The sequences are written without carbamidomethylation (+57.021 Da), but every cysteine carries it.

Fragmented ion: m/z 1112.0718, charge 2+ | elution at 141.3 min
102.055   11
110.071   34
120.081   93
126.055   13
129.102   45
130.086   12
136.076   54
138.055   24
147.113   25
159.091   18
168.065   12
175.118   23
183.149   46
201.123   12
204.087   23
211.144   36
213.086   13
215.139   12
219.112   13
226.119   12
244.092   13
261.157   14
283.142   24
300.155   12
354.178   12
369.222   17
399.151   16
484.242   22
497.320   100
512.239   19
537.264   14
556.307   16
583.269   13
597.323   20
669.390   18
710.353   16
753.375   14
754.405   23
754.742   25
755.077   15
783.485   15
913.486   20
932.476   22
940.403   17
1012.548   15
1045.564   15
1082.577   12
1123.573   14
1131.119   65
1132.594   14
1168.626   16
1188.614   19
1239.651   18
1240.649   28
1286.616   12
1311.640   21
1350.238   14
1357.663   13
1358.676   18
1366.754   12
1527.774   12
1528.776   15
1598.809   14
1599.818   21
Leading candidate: LPDS(fo)ALAGLAYSNLVYDWVK
Probability correct: 80%
Neutral mass: 2222.129 Da
Fragment annotation:
102.055   11 ?
110.071   34 ?
120.081   93 ?
126.055   13 ?
129.102   45 y1-H2O
130.086   12 y1-NH3
136.076   54 imm Y
138.055   24 ?
147.113   25 y1
159.091   18 imm W
168.065   12 ?
175.118   23 ?
183.149   46 a2
201.123   12 ?
204.087   23 ?
211.144   36 b2
213.086   13 ?
215.139   12 ?
219.112   13 ?
226.119   12 ?
244.092   13 ?
261.157   14 ?
283.142   24 ?
300.155   12 internal S(fo)AL
354.178   12 ?
369.222   17 ?
399.151   16 internal PDS(fo)A
484.242   22 ?
497.320   100 ?
512.239   19 b5
537.264   14 ?
556.307   16 ?
583.269   13 internal PDS(fo)ALA
597.323   20 ?
669.390   18 ?
710.353   16 y5
753.375   14 b8
754.405   23 ?
754.742   25 ?
755.077   15 ?
783.485   15 ?
913.486   20 ?
932.476   22 ?
940.403   17 ?
1012.548   15 ?
1045.564   15 ?
1082.577   12 ?
1123.573   14 y9
1131.119   65 ?
1132.594   14 ?
1168.626   16 ?
1188.614   19 ?
1239.651   18 ?
1240.649   28 ?
1286.616   12 y10
1311.640   21 ?
1350.238   14 ?
1357.663   13 y11
1358.676   18 y11 M+1
1366.754   12 ?
1527.774   12 y13
1528.776   15 y13 M+1
1598.809   14 y14
1599.818   21 y14 M+1

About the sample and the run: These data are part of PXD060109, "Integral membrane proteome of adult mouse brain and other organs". The sample was obtained from Mus musculus. Sample details: genotype: wild type; material: skeletal muscle; extract: integral membrane fraction (carbonate-extracted); time: adult. Digestion: trypsin.